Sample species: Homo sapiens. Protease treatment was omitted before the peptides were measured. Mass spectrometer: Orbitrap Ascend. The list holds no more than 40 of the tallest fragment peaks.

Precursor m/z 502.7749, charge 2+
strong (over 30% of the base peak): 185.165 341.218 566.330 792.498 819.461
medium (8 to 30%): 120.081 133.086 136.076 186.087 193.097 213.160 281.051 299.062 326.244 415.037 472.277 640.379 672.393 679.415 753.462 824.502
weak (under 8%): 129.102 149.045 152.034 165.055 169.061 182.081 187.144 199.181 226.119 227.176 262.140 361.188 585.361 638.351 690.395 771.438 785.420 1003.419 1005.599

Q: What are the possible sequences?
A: GQFSLPIDK (near certain, 99%)

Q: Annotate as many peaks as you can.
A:
120.081 imm(F)
129.102 y1-H2O
169.061 b2-NH3
186.087 b2
262.140 y2
472.277 y4
585.361 y5
672.393 y6
819.461 y7

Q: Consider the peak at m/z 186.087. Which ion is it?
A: Peak m/z 186.087 -> b2: the first 2 residues (GQ), charge 1+.